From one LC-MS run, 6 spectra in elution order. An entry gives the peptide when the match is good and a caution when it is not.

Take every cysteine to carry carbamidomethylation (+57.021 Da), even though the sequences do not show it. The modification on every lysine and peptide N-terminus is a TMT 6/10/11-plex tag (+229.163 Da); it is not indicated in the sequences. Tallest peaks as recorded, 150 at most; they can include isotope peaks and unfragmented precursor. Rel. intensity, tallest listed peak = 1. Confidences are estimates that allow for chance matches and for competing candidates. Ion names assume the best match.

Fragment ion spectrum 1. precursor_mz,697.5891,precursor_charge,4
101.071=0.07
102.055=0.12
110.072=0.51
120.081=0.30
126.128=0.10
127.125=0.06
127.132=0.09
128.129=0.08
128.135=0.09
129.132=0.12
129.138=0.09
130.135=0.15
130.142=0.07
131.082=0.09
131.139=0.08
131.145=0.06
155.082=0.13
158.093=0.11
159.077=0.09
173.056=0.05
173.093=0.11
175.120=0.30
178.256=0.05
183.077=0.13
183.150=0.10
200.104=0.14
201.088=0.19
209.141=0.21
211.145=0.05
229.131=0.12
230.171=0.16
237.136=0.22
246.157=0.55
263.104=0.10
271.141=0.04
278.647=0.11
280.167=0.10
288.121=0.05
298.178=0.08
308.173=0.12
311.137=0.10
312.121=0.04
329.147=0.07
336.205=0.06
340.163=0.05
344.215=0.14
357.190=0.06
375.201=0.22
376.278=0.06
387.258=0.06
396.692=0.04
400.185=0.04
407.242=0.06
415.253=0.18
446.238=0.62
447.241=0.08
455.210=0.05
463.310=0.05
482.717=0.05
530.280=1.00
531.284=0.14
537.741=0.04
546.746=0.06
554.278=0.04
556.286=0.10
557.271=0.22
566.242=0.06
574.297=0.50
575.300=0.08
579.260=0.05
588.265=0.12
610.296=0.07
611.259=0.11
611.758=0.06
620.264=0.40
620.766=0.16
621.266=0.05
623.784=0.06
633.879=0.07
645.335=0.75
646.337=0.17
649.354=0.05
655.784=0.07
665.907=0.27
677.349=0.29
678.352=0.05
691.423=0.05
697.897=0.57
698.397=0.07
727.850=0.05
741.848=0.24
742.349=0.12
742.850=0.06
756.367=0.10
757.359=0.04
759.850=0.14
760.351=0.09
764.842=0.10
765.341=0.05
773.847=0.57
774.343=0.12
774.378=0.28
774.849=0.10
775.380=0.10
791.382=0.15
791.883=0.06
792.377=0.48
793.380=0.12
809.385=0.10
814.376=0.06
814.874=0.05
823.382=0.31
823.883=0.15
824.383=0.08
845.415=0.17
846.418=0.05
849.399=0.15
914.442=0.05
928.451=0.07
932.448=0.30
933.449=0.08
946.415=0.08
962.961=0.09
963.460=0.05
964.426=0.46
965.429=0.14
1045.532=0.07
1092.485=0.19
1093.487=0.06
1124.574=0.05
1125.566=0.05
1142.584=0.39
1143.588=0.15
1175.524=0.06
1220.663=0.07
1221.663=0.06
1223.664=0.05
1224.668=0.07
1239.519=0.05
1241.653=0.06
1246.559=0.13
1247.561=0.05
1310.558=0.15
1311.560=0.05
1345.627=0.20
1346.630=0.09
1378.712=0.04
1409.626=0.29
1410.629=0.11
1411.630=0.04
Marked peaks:
ion	m/z
b3	530.280
y6	645.335
y4	446.238
b12(2+)	773.847
y2	246.157
H immonium	110.072
y5	574.297
b5	792.377
b7	964.426
y11	1142.584
b13(2+)	823.382
y1	175.120
F immonium	120.081
y9	932.448
b11	1409.626
b4	677.349
y7	774.378
int VH	237.136
y5-NH3	557.271
y3	375.201
int VH-CO	209.141
b11-CH4SO	1345.627
int AE	201.088
b8	1092.485
b2	415.253
y8	845.415
y6 13C	646.337
whole tag	230.171
b13(2+) 13C	823.883
b6	849.399
y11 13C	1143.588
reporter ion	130.135
b10	1310.558
b3 13C	531.284
b1	344.215
int AQ	200.104
b7 13C	965.429
int AE-H2O	183.077
b10-CH4SO	1246.559
int AVH	308.173
reporter ion	129.132
b5 13C	793.380
y2-NH3	229.131
E immonium	102.055
b12(2+) 13C	774.343
y5-H2O(2+)	278.647
y1-NH3	158.093
b11 13C	1410.629
int AE-CO	173.093
reporter ion	126.128
b12(2+) 13C2	774.849
int PLS-H2O	280.167
y7-H2O	756.367
y7 13C	775.380
int PL-CO	183.150
int DF	263.104
int EAQ-H2O	311.137
b12-H2O(2+)	764.842
y5-H2O	556.286
int SA	159.077
reporter ion	128.135
reporter ion	129.138
reporter ion	127.132
b11-CH4SO 13C	1346.630
b16-H2O(2+)	962.961
int SA-CO	131.082
b7-H2O	946.415
reporter ion	128.129
y5 13C	575.300
reporter ion	131.139
y4 13C	447.241
y9 13C	933.449
int PLS	298.178
b13(2+) 13C2	824.383
Q immonium	101.071
reporter ion	130.142
y10	1045.532
b15(2+)	928.451
int EAQ	329.147
int VHV	336.205
reporter ion	131.145
reporter ion	127.125
b13-H2O(2+)	814.376
b8 13C	1093.487
int AVHV	407.242
b9-CH4SO	1175.524
y3-H2O	357.190
y12	1241.653
a2	387.258
b4 13C	678.352
a4	649.354
b9	1239.519
int DG	173.056
y9-H2O	914.442
b13-H2O(2+) 13C	814.874
int SAE	288.121
int PL	211.145
b12-H2O(2+) 13C	765.341
b16-H2O(2+) 13C	963.460
y11-H2O	1124.574
int M[+15.9949]AVH	455.210
b10-CH4SO 13C	1247.561
y8 13C	846.418
b10 13C	1311.560
int AEAQ	400.185
b11 13C2	1411.630
int AQA	271.141
y13	1378.712
Sequence: NADFDGDQM[+15.9949]AVHVPLSAEAQAEAR
Probability correct: 0.99
PTMs: oxidation on M9; Molecular formula: C114[13C]4H184N33[15N]O42S; Share of listed intensity explained: 80%; Termini: one end was not made by the enzyme

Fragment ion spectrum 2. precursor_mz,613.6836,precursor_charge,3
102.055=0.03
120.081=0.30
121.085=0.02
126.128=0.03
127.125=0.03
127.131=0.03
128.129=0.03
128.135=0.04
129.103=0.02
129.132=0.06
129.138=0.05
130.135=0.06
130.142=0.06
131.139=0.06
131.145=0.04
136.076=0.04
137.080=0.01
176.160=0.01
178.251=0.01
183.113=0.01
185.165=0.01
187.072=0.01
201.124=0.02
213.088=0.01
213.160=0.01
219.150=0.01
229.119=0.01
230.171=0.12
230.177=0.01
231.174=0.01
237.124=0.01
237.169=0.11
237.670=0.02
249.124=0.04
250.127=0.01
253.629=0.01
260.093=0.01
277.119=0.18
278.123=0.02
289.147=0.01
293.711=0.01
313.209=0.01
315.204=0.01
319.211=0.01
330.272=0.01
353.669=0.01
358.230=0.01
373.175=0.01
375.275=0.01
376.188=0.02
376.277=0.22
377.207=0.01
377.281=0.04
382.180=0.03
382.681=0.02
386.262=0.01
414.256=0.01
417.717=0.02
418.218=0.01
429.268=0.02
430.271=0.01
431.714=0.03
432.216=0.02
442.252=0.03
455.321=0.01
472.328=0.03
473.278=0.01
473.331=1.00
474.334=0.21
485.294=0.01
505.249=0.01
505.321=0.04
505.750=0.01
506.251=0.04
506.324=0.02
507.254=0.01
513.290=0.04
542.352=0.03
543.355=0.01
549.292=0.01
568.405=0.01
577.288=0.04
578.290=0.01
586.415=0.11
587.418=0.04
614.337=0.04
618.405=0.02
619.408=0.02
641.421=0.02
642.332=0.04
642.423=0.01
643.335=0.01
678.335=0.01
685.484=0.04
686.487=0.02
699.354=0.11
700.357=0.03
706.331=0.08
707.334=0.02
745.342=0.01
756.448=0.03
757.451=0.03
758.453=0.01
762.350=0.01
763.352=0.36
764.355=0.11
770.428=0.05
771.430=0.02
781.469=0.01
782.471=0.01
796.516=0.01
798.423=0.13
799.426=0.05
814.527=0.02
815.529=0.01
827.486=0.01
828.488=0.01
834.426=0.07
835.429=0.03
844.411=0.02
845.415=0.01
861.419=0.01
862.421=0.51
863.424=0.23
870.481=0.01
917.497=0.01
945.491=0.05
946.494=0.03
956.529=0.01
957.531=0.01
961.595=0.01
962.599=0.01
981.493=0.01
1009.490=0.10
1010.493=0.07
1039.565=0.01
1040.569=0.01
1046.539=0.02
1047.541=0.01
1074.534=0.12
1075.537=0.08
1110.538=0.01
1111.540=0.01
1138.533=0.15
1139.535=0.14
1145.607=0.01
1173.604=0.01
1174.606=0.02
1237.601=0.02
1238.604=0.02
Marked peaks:
ion	m/z
y1	376.277
whole tag	230.171
reporter ion	130.142
reporter ion	130.135
reporter ion	131.139
reporter ion	129.132
reporter ion	129.138
reporter ion	131.145
reporter ion	128.135
y2	505.321
y1 13C	377.281
Y immonium	136.076
b5	756.448
reporter ion	126.128
reporter ion	127.131
b5 13C	757.451
E immonium	102.055
reporter ion	128.129
reporter ion	127.125
b3	542.352
y3	618.405
y2 13C	506.324
b2	429.268
y3 13C	619.408
b4	641.421
b3 13C	543.355
b6 13C	828.488
b4 13C	642.423
b6	827.486
b5 13C2	758.453
b8-H2O 13C	1040.569
b1	358.230
b7	956.529
b2 13C	430.271
whole tag 13C	231.174
b8-H2O	1039.565
Y immonium 13C	137.080
b7 13C	957.531
y4 13C	782.471
y4	781.469
Sequence: QALVDAETYLEK isolated at M+1
Probability correct: 0.85
PTMs: only the fixed ones; Molecular formula: C77[13C]8H138N16[15N]2O26; Share of listed intensity explained: 19%

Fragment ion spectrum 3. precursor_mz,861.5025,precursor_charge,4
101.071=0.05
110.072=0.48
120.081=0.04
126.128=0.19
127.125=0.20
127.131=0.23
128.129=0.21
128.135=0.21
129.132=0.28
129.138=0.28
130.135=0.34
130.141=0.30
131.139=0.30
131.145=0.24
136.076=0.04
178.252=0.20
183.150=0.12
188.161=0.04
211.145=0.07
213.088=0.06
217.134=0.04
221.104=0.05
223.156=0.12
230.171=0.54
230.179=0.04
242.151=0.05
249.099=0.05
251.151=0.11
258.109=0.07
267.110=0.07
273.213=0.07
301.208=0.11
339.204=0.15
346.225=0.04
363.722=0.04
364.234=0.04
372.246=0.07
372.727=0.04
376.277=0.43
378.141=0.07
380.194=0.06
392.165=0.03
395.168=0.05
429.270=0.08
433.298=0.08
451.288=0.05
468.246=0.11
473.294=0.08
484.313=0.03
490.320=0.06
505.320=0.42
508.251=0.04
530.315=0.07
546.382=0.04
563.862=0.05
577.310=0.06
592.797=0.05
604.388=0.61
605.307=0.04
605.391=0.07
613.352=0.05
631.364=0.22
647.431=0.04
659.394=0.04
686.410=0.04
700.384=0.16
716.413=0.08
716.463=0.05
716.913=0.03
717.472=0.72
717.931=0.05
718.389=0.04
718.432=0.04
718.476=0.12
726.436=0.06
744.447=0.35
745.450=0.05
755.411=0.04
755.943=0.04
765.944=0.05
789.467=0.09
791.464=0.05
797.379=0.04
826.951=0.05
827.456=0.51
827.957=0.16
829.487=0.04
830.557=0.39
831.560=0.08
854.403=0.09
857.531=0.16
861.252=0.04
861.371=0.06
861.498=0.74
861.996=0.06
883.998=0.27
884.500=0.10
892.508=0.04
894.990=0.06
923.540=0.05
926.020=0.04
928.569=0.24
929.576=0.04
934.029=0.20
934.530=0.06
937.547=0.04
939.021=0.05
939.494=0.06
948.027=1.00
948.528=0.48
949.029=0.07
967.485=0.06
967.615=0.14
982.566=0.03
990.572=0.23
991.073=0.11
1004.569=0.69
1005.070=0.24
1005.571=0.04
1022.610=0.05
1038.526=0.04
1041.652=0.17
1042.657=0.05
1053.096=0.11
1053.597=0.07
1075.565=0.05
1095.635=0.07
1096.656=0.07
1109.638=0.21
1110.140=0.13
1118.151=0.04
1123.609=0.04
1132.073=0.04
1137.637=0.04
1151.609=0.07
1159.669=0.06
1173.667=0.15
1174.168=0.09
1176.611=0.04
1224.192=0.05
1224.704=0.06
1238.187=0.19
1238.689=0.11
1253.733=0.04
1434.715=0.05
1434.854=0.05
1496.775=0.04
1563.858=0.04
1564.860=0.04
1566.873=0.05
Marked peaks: no ion series assigned
Sequence: no reliable match

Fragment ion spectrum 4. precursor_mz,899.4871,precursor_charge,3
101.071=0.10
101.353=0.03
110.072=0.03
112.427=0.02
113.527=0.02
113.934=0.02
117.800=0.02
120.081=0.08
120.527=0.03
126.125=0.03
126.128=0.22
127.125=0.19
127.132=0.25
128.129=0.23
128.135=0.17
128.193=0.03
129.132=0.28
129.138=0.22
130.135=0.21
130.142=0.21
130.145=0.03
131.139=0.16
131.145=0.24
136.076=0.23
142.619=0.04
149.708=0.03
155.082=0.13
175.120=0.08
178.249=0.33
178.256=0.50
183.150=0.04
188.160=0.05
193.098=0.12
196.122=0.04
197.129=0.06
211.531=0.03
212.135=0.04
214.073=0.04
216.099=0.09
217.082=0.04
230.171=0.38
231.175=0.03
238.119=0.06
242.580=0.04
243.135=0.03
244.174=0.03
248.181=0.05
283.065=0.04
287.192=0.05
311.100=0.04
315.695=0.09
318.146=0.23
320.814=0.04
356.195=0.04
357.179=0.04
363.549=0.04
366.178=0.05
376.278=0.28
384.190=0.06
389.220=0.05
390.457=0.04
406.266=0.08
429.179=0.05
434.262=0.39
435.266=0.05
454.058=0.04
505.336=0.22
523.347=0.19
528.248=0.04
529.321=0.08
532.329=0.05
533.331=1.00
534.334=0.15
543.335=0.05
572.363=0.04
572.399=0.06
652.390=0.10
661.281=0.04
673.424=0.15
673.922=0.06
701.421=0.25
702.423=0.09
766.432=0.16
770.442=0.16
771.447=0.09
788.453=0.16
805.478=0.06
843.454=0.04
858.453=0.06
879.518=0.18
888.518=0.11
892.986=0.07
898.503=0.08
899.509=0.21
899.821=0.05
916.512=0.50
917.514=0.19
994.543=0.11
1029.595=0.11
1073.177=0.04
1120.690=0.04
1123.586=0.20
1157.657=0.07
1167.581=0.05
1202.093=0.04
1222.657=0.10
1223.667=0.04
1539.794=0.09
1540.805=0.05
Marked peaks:
ion	m/z
b3	533.331
b7	916.512
b2	434.262
whole tag	230.171
y1	376.278
reporter ion	129.132
reporter ion	127.132
b5	701.421
reporter ion	131.145
reporter ion	128.129
int PGY	318.146
Y immonium	136.076
reporter ion	129.138
reporter ion	126.128
a3	505.336
reporter ion	130.142
reporter ion	130.135
y7	1123.586
y2	523.347
b7 13C	917.514
reporter ion	127.125
y5	879.518
reporter ion	128.135
reporter ion	131.139
b6	788.453
b6-H2O	770.442
y4	766.432
b3 13C	534.334
a5	673.424
int PG	155.082
a7	888.518
y6	994.543
b8	1029.595
Q immonium	101.071
y8	1222.657
y3	652.390
b6-H2O 13C	771.447
b5 13C	702.423
y11	1539.794
int SQ	216.099
F immonium	120.081
a2	406.266
b9	1157.657
int VP	197.129
int PASQ	384.190
y11 13C	1540.805
b1	287.192
b2 13C	435.266
int PGYVED	661.281
y8 13C	1223.667
int LNQ[+0.9840]	357.179
whole tag 13C	231.175
reporter ion	130.145
reporter ion	126.125
Sequence: GFVPASQIQPGYVEDLNQ[+0.9840]FK
Probability correct: 0.98
PTMs: deamidation on Q18; Molecular formula: C119[13C]8H192N26[15N]2O36; Share of listed intensity explained: 73%

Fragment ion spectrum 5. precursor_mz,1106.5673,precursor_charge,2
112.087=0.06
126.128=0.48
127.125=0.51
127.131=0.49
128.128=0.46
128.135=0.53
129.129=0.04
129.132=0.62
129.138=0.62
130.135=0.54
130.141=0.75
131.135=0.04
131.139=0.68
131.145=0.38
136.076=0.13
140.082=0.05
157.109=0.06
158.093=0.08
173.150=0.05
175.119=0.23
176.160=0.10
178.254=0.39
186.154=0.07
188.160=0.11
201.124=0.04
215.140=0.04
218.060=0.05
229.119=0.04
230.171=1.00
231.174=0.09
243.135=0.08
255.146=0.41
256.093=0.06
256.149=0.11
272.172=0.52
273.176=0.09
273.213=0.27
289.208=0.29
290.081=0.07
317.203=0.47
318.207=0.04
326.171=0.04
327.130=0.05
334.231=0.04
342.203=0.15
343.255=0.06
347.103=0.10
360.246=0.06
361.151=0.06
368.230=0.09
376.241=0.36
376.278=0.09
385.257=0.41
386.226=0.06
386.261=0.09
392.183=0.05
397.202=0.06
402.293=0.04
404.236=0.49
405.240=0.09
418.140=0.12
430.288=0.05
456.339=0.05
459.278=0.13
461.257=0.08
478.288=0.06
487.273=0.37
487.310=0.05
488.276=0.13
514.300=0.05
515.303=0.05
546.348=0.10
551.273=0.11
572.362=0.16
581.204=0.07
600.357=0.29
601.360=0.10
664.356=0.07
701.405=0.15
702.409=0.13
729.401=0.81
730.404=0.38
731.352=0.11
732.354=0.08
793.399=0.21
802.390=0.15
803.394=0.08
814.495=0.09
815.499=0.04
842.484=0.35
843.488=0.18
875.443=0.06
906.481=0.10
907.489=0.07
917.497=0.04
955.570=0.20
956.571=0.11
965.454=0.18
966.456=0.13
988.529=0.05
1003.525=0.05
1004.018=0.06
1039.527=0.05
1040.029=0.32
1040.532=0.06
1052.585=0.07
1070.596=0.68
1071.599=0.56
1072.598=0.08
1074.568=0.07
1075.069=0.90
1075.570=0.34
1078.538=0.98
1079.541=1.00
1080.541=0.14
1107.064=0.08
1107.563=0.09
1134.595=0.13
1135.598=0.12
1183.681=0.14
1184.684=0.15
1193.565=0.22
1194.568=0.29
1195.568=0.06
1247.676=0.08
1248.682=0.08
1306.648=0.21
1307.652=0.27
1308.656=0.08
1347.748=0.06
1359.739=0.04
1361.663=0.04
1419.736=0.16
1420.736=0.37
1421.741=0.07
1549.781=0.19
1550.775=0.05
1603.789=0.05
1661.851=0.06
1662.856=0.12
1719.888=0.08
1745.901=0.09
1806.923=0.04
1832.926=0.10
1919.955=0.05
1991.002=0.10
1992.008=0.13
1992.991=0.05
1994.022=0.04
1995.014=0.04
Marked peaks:
ion	m/z
whole tag	230.171
y9 13C	1079.541
y9	1078.538
b5-CH4SO	729.401
reporter ion	130.141
reporter ion	131.139
b8-CH4SO	1070.596
reporter ion	129.132
reporter ion	129.138
b8-CH4SO 13C	1071.599
reporter ion	130.135
reporter ion	128.135
y2	272.172
reporter ion	127.125
b2	404.236
reporter ion	127.131
reporter ion	126.128
b1	317.203
reporter ion	128.128
y2-NH3	255.146
y3	385.257
b5-CH4SO 13C	730.404
reporter ion	131.145
b3-CH4SO	487.273
a2	376.241
b6-CH4SO	842.484
a1	289.208
b4-CH4SO	600.357
y10 13C	1194.568
y11 13C	1307.652
y1	175.119
y10	1193.565
y11	1306.648
b5	793.399
b7-CH4SO	955.570
b6-CH4SO 13C	843.488
y8	965.454
y12	1419.736
int LLD	342.203
b9-CH4SO 13C	1184.684
y7	802.390
b9-CH4SO	1183.681
y9 13C2	1080.541
y8 13C	966.456
b3-CH4SO 13C	488.276
Y immonium	136.076
b8	1134.595
int AGCE	418.140
b8 13C	1135.598
y14 13C	1662.856
y2-NH3 13C	256.149
b3	551.273
y6	731.352
b7-CH4SO 13C	956.571
b6	906.481
b4-CH4SO 13C	601.360
int GCE	347.103
y3-NH3	368.230
y3 13C	386.261
b2 13C	405.240
whole tag 13C	231.174
y2 13C	273.176
b9 13C	1248.682
y7 13C	803.394
y6 13C	732.354
y11 13C2	1308.656
b8-CH4SO 13C2	1072.598
y1-NH3	158.093
b9	1247.676
b4	664.356
precursor-CH4SO(2+)	1074.568
b6 13C	907.489
y14	1661.851
y1-H2O	157.109
R-NH3 immonium	112.087
b2-H2O	386.226
y10 13C2	1195.568
y4	514.300
int DIY	392.183
reporter ion	129.129
reporter ion	131.135
b1 13C	318.207
Sequence: SSM[+15.9949]LELLDIYAGCEIPR
Probability correct: 0.99
PTMs: oxidation on M3; Molecular formula: C93[13C]4H159N22[15N]O31S2; Share of listed intensity explained: 76%; Termini: one end was not made by the enzyme

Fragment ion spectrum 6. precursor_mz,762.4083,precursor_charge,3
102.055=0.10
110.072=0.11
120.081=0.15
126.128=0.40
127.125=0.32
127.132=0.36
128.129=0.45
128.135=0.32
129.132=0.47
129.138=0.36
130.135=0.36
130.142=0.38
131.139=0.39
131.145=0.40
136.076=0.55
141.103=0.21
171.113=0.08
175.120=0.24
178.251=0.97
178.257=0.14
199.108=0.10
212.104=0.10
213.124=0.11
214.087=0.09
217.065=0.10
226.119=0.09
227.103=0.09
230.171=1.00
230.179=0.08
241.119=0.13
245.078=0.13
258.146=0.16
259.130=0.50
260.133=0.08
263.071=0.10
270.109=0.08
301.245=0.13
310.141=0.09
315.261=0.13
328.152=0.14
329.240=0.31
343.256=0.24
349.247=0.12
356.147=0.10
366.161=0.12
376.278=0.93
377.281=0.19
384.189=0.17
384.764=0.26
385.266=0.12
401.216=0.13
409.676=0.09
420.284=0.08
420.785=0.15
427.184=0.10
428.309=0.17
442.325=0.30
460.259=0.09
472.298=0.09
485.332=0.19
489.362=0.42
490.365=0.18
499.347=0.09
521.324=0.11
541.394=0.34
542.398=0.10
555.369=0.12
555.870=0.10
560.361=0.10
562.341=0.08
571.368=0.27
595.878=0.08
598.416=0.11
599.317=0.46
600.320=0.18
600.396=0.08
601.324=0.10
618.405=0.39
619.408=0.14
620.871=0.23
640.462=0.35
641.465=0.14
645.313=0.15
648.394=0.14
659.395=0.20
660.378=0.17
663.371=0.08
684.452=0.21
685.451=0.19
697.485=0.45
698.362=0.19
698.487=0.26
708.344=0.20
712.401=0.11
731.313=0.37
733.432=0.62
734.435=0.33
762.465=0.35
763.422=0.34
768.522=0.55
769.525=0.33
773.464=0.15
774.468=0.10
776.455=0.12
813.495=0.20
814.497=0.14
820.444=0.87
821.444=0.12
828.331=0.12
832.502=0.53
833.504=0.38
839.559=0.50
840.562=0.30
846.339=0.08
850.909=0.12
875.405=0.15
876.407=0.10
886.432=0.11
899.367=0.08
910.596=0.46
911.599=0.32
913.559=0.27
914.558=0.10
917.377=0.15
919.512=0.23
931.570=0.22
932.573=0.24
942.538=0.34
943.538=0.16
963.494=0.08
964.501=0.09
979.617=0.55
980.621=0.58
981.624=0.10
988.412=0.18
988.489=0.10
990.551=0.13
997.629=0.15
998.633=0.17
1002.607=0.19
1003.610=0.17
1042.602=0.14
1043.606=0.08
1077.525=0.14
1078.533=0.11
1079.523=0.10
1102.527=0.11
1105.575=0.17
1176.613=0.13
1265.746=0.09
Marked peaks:
ion	m/z
whole tag	230.171
reporter ion	129.132
reporter ion	128.129
reporter ion	126.128
reporter ion	131.145
reporter ion	131.139
reporter ion	130.142
reporter ion	127.132
reporter ion	129.138
reporter ion	130.135
b6	942.538
reporter ion	128.135
reporter ion	127.125
b3	571.368
y1	175.120
b4	684.452
b5	813.495
b6 13C	943.538
F immonium	120.081
y7	875.405
y5	645.313
b5 13C	814.497
H immonium	110.072
y9	1102.527
y7 13C	876.407
E immonium	102.055
y8	988.489
b2	472.298
y3(2+)	226.119
Sequence: ELVLEEIQNITQ[+0.9840]HGEFR
Probability correct: 0.85
PTMs: deamidation on Q12; Molecular formula: C98[13C]4H162N25[15N]O33; Share of listed intensity explained: 23%

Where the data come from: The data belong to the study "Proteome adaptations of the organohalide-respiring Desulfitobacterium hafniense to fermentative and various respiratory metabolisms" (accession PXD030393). The sample under study is from Desulfitobacterium hafniense DCB-2. The sample: strain: DCB-2; material: cells; extract: OFF-Gel peptide fraction; fraction: 01. The digest was prepared with trypsin. MS instrument: Orbitrap Fusion Lumos | fragmentation: HCD.